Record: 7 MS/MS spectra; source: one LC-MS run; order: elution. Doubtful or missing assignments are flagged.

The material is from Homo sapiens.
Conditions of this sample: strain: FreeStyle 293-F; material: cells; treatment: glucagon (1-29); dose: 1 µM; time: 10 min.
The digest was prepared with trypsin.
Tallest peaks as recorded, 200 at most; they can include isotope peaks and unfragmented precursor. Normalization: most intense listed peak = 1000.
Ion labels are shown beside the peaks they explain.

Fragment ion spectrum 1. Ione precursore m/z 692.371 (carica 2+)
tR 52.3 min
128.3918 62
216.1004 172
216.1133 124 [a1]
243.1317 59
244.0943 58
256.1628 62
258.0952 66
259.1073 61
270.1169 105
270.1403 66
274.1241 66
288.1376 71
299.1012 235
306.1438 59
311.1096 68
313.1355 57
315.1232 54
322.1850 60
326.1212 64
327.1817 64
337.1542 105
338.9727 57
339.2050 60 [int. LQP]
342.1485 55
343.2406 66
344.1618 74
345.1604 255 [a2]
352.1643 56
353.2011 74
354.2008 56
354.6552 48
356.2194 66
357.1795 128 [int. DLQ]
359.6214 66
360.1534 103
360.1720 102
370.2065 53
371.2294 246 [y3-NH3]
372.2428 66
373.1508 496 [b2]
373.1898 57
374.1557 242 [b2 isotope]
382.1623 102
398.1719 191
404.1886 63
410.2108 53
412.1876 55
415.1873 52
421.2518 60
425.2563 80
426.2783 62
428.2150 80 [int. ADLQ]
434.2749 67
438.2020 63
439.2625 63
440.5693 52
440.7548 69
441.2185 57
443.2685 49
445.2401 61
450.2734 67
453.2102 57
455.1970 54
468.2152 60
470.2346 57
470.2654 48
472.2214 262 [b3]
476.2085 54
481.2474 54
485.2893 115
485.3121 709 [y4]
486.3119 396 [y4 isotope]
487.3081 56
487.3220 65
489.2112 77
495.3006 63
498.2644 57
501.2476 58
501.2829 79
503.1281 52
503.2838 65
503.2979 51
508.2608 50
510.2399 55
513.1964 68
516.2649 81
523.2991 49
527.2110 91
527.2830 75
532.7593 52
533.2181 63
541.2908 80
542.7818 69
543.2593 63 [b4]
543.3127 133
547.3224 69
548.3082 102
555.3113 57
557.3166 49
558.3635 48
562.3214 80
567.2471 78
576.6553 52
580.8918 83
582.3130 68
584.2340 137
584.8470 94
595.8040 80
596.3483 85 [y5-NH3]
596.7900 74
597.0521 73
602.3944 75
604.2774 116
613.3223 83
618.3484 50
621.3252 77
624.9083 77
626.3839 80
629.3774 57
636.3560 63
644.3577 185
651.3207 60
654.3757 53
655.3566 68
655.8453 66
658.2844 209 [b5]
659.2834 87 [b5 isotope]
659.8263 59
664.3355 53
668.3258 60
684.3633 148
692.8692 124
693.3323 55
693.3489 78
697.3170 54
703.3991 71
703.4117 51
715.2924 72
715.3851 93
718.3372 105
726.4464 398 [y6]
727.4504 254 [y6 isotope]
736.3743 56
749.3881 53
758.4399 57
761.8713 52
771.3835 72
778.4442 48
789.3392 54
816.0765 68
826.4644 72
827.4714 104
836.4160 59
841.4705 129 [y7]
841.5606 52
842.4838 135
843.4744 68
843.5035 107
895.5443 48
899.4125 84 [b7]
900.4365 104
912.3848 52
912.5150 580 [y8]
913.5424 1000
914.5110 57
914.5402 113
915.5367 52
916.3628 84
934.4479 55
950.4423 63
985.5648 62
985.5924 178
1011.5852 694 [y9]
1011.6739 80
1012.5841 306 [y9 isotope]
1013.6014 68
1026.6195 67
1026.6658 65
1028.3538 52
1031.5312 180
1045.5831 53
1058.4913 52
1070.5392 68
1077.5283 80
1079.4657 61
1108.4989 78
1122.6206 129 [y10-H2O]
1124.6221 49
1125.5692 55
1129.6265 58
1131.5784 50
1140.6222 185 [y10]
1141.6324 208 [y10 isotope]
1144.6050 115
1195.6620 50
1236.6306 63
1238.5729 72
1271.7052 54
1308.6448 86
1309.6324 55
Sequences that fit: {"(cam)-WEVADLQPQLK": "90%"}
Share of listed intensity explained: 32%

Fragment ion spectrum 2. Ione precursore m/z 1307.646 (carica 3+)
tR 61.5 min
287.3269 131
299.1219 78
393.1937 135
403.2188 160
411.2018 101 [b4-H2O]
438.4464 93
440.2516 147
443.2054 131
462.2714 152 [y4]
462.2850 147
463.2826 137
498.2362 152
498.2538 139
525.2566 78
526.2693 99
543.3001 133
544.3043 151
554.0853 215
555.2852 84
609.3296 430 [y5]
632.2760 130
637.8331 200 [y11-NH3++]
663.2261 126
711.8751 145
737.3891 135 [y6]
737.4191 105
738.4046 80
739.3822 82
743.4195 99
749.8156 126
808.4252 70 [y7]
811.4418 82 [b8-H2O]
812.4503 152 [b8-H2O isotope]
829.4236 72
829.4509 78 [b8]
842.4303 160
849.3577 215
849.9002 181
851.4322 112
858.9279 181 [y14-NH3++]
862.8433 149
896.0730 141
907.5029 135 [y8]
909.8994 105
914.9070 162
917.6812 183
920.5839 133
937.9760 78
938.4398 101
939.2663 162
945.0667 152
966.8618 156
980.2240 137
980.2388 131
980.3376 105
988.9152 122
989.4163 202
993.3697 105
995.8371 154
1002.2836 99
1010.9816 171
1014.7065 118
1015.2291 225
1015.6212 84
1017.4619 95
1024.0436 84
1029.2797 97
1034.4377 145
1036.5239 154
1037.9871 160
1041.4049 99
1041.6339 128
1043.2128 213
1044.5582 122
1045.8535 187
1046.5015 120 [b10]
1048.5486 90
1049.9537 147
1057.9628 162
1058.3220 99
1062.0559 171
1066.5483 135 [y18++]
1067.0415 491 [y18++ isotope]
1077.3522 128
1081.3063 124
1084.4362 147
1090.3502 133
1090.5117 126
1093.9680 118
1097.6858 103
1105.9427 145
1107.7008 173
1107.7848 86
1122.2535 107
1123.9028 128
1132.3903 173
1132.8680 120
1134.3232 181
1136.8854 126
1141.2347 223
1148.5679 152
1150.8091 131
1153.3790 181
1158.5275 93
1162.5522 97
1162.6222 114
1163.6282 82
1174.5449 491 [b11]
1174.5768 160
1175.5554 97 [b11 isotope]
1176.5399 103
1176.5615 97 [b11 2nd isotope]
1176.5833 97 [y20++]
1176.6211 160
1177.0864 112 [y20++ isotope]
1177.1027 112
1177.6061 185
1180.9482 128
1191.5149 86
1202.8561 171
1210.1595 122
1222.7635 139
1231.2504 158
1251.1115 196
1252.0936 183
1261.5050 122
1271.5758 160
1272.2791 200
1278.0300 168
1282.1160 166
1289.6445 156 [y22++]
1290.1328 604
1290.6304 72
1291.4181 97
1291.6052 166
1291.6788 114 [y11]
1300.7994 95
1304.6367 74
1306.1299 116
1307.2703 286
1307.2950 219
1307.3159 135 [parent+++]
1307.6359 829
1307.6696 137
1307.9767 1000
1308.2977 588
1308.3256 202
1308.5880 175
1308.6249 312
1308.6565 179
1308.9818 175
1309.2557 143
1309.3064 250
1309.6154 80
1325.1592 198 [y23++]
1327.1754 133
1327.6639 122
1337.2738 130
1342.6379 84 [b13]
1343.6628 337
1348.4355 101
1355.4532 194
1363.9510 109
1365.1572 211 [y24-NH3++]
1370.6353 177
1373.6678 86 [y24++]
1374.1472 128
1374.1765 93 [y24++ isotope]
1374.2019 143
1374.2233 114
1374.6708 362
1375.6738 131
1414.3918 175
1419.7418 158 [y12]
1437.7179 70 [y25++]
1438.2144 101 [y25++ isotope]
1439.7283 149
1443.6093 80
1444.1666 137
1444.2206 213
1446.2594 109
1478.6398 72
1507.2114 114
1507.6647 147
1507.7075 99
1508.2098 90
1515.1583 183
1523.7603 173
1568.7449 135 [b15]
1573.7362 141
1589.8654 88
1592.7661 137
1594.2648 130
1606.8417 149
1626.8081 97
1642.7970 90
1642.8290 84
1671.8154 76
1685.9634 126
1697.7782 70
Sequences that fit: {"QSVNISLSGC(cam)QPAPEGYSPTLQWQQQQVAQFSTVR isolated at M+1": "30%", "something unlisted": "70%"}

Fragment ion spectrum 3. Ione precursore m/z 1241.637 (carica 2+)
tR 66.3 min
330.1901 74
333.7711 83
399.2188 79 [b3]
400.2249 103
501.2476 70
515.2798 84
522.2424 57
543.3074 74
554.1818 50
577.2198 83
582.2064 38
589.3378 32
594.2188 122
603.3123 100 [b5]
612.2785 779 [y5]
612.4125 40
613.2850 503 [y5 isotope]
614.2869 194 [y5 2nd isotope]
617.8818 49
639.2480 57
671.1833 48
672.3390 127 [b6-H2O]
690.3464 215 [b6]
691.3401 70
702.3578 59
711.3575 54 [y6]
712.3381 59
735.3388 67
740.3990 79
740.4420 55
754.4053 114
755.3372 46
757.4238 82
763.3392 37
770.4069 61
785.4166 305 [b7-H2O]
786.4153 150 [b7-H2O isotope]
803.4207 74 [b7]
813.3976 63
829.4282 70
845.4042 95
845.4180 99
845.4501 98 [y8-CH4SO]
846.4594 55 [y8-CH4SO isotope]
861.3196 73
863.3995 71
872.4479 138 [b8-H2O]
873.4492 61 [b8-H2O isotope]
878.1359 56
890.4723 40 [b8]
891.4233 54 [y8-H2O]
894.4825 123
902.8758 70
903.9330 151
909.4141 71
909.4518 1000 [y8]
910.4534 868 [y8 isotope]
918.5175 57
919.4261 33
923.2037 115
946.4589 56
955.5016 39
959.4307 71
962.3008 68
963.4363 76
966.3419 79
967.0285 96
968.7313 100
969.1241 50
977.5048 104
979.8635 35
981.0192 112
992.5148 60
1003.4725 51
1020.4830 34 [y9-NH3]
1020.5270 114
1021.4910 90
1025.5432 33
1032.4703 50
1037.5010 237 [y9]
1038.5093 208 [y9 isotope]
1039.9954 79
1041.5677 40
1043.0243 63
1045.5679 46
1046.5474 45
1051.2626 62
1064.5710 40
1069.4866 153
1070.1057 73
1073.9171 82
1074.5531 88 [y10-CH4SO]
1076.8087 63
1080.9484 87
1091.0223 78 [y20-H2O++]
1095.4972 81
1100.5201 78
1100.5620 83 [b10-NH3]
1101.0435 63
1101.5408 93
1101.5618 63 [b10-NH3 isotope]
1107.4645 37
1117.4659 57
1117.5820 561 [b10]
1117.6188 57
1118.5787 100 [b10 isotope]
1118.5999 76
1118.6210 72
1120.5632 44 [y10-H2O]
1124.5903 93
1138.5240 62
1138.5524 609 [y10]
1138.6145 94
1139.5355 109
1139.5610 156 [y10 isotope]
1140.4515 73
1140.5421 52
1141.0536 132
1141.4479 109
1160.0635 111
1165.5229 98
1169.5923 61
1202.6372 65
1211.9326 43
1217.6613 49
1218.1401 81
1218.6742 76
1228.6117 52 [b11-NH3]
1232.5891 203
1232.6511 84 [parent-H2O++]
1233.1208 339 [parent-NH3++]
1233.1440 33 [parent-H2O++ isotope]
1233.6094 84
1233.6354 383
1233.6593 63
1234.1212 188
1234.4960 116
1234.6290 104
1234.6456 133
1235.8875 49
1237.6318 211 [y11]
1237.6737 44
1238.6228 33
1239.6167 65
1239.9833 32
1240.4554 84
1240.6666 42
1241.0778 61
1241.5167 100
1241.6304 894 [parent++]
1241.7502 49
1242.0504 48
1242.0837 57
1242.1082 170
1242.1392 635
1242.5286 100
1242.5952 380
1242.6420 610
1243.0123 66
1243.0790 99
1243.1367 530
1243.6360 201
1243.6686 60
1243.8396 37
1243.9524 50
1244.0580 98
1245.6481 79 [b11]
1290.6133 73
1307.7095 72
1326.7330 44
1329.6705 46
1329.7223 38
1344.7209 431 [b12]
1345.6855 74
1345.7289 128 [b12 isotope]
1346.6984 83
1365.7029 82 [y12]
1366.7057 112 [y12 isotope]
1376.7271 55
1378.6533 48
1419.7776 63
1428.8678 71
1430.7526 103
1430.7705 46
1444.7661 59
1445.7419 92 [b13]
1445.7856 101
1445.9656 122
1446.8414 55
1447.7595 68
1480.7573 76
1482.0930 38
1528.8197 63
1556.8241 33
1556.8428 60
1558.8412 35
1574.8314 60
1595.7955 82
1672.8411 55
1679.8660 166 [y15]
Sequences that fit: {"(cam)-LLDFGSLSNLQVTQPTVGM(ox)NFK": "35%", "something unlisted": "65%"}

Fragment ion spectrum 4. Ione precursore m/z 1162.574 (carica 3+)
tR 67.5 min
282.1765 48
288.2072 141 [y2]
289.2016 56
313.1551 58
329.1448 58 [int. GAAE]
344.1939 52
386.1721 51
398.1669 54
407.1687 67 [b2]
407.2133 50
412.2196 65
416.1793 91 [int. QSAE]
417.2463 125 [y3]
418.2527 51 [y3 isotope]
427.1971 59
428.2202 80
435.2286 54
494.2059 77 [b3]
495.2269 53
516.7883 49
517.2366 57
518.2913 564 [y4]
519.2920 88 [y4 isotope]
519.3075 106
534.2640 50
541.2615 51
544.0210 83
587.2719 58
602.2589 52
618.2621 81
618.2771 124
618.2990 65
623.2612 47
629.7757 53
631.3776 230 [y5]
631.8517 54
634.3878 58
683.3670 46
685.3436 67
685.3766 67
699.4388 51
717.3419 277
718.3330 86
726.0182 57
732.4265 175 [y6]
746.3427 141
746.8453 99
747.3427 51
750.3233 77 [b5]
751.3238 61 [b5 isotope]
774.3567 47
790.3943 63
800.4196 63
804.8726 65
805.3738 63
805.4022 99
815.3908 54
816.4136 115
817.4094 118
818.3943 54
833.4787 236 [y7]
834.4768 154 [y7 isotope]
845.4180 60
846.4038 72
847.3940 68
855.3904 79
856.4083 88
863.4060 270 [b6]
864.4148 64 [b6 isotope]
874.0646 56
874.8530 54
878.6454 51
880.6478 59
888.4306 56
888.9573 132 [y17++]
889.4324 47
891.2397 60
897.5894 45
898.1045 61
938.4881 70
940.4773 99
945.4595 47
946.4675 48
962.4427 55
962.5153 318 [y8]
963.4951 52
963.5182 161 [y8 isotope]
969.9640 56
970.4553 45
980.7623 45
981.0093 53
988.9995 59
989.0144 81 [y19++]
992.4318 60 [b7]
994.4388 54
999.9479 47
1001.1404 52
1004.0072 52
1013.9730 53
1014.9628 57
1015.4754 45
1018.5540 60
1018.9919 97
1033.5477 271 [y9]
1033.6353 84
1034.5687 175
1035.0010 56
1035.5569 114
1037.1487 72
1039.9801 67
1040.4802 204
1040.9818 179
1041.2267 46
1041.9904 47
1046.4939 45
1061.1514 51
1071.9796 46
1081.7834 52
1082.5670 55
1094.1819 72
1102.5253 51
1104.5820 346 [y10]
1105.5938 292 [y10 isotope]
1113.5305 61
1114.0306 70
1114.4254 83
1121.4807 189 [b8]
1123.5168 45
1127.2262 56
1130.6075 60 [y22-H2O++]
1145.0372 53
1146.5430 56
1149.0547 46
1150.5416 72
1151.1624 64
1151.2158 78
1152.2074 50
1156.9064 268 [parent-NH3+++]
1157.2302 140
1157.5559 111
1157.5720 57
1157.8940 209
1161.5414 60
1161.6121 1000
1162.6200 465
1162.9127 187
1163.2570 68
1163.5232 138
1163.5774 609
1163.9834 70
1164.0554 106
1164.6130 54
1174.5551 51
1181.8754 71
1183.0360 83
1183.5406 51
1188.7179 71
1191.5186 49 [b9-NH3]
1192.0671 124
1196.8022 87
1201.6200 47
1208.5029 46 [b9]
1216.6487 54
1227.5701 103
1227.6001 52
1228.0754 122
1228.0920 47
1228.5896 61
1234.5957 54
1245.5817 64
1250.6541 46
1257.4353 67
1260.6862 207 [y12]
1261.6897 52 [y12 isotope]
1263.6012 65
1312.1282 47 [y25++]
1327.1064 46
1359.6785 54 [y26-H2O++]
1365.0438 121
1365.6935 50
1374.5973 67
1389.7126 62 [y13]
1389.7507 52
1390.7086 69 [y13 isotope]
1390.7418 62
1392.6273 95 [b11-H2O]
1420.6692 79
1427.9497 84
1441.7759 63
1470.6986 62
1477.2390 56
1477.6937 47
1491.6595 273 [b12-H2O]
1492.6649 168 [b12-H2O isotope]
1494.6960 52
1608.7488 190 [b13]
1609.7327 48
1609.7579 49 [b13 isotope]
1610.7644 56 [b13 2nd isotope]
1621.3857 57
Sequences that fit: {"(cam)-YWSQQIEESTTVVTTQSAEVGAAETTLTELR": "65%", "something unlisted": "35%"}

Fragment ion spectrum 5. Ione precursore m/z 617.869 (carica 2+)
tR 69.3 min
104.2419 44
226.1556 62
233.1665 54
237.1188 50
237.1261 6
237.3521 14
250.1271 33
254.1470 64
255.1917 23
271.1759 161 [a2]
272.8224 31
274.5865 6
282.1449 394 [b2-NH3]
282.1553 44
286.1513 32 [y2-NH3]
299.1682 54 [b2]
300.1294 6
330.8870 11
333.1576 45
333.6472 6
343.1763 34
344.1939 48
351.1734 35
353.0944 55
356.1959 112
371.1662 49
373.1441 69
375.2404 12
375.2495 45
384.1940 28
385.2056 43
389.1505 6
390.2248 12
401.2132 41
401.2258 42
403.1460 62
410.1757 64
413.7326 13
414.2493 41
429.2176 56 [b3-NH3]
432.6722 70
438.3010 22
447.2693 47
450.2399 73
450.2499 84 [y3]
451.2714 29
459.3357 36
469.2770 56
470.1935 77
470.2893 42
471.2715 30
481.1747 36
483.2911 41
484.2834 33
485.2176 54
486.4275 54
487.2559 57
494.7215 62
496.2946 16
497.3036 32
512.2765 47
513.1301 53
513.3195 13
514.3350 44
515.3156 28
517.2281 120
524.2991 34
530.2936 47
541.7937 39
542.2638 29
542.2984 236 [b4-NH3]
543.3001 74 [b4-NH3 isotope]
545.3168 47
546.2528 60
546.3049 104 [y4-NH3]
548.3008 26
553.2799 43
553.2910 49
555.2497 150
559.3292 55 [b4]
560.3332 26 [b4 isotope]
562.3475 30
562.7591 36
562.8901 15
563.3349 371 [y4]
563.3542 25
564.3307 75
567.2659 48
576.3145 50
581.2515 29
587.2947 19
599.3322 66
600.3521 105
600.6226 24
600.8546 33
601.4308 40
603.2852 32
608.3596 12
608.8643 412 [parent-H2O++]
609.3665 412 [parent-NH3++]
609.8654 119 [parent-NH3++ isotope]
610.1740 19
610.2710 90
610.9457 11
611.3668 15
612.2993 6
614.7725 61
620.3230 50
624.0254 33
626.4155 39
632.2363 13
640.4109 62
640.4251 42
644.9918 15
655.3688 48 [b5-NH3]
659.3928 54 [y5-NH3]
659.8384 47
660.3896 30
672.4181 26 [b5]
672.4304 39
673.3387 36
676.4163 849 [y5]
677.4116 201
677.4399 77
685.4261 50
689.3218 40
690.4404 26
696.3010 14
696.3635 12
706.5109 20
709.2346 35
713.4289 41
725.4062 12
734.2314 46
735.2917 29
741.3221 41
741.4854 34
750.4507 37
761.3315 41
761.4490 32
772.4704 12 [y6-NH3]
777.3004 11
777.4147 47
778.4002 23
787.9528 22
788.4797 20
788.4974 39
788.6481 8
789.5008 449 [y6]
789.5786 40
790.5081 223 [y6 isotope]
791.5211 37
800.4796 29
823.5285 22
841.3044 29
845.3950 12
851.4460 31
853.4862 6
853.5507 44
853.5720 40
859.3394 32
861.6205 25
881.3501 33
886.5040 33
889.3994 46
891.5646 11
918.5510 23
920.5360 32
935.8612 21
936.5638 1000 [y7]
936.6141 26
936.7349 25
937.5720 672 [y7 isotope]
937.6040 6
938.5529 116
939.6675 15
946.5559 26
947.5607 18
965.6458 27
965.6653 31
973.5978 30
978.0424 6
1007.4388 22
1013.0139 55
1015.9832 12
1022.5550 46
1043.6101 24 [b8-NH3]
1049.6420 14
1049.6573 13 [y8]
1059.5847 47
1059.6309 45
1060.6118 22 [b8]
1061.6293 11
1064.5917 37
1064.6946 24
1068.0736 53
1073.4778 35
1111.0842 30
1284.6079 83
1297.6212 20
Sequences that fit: {"(cam)-QIFILLFQR": "60%", "something unlisted": "40%"}

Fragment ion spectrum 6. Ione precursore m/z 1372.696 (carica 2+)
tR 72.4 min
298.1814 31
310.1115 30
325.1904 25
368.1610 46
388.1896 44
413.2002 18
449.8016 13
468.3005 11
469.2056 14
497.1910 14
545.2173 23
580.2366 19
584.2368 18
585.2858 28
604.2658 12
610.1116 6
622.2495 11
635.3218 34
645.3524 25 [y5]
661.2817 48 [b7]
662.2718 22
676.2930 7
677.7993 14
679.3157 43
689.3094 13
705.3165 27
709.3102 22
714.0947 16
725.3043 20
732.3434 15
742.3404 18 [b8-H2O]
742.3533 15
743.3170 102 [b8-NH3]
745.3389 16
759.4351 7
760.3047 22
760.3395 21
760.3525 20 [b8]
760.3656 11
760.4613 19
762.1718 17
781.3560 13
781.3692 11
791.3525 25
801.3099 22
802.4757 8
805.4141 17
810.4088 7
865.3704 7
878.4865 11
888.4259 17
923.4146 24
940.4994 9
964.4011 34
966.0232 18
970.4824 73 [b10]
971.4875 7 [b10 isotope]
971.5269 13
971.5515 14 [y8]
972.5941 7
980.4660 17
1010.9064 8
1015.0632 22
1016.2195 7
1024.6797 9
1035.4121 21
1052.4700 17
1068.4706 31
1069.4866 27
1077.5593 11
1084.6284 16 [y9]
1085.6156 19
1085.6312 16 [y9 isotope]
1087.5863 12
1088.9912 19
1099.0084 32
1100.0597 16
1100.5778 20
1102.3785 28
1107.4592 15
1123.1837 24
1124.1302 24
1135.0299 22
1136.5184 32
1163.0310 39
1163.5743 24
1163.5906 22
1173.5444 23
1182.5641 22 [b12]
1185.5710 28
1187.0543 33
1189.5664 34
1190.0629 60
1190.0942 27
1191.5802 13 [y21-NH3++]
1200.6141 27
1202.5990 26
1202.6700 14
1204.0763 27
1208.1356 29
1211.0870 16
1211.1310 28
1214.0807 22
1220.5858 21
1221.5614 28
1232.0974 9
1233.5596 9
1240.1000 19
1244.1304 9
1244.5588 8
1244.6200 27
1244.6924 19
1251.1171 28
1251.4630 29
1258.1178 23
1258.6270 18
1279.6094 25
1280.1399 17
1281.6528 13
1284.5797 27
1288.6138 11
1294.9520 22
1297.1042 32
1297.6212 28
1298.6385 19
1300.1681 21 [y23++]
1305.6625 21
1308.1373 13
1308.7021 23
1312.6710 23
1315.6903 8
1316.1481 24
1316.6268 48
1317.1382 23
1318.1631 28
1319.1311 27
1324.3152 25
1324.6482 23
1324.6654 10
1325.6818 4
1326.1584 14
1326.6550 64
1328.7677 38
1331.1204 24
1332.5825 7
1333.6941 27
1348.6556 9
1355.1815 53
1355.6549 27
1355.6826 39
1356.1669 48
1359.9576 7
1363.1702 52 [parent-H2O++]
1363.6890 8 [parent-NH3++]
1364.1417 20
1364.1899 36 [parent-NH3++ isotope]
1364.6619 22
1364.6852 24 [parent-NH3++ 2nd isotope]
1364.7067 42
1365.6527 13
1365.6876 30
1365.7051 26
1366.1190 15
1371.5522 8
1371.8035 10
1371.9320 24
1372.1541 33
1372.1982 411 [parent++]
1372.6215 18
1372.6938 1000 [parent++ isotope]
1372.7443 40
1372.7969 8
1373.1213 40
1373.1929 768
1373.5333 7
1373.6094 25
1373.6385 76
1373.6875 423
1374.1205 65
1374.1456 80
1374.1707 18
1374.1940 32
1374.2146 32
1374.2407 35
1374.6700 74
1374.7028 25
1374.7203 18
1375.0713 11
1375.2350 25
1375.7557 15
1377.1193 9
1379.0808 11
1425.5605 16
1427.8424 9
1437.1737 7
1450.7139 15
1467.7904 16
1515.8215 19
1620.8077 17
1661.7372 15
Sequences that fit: {"GSLSSNDVPLPDYAQDLNVIEEVIR isolated at M+1": "30%", "GSLSSNDVPLPDYAQDLN(deam)VIEEVIR": "20%", "something unlisted": "50%"}
A deamidated peptide is hard to tell from a heavier isotope of the unmodified one.

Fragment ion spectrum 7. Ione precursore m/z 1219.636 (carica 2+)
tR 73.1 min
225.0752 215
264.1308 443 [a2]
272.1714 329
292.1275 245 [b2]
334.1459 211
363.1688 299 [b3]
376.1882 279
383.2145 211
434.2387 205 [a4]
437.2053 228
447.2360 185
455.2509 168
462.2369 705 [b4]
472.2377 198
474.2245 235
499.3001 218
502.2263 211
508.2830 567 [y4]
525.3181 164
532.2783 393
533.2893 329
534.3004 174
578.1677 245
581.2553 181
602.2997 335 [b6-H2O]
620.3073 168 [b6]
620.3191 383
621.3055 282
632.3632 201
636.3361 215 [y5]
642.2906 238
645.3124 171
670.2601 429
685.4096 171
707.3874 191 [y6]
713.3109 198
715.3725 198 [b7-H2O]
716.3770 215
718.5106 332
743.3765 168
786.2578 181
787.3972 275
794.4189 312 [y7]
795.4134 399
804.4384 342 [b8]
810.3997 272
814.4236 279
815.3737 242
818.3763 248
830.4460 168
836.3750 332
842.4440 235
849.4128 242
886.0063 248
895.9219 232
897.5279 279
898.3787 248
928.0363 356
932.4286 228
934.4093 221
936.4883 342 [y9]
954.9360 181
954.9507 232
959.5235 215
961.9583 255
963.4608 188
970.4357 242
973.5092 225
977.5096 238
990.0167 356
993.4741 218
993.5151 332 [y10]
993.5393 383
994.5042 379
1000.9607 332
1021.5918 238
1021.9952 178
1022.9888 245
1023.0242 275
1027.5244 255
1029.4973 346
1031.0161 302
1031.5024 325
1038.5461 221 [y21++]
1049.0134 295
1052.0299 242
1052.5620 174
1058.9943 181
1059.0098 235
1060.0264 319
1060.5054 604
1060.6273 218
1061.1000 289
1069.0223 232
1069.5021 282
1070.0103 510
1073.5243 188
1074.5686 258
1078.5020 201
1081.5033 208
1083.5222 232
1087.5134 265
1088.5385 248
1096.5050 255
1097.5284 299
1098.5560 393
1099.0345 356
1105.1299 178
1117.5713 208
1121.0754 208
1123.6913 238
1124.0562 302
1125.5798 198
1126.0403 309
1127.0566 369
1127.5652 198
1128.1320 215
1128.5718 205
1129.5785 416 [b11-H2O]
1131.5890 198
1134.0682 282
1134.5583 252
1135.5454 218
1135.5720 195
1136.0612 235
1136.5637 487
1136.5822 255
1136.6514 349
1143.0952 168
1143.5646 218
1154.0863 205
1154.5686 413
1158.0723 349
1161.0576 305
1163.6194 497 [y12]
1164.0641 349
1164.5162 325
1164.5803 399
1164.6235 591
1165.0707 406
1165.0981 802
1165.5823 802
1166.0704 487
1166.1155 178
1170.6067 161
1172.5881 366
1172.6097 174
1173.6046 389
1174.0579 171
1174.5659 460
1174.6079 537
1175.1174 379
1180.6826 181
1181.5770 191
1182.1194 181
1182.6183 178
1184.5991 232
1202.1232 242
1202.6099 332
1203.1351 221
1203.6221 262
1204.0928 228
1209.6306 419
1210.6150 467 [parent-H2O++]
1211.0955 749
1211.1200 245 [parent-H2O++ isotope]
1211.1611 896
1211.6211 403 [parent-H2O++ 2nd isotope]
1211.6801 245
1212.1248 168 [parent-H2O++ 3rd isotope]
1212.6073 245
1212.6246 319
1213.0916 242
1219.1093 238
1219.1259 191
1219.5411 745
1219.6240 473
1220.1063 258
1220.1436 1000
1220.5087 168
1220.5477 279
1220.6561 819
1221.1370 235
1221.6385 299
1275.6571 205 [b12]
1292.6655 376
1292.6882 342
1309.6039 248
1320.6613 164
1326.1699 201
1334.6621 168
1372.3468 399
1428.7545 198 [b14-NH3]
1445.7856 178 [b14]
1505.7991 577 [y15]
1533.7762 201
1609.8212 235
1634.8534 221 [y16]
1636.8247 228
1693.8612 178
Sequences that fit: {"(cam)-SFAVGTLAETIQGLGAASAQFVSR": "40%", "something unlisted": "60%"}